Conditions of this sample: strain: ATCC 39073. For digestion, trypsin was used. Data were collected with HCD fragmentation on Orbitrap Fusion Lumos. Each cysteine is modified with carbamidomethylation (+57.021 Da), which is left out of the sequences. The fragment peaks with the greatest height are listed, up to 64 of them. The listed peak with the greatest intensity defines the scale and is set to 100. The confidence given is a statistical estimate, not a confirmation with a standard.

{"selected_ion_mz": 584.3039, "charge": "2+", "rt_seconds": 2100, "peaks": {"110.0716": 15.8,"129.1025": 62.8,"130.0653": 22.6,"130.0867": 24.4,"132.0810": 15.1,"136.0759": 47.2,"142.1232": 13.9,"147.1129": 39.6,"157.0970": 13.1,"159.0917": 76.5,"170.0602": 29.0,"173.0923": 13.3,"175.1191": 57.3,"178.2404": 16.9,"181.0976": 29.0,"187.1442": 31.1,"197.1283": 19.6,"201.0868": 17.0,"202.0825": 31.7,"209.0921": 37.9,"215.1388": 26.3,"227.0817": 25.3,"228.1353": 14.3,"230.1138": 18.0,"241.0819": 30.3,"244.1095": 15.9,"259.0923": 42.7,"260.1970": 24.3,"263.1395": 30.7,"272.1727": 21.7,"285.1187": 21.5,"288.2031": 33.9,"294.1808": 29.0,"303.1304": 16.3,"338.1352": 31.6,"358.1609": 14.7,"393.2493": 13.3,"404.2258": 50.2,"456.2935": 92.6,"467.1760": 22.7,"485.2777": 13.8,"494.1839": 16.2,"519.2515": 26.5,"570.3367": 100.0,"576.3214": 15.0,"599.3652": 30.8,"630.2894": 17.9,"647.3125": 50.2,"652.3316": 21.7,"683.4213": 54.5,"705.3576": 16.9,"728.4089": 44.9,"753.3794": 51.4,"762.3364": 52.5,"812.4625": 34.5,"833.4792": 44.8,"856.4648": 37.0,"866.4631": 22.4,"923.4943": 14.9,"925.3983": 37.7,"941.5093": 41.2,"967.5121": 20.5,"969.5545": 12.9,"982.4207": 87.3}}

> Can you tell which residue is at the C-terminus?
Arginine (R)

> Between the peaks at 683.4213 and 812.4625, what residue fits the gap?
Measured gap 129.0412 versus residue mass 129.0426: a match to glutamate (E).

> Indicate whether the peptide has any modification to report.
No reportable modification.

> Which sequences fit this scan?
1. EPEEINPALR, almost certain

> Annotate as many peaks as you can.
175.1191: y1; 209.0921: b2-H2O; 288.2031: y2; 338.1352: b3-H2O; 456.2935: y4; 467.1760: b4-H2O; 570.3367: y5; 683.4213: y6; 812.4625: y7; 923.4943: y8-H2O; 941.5093: y8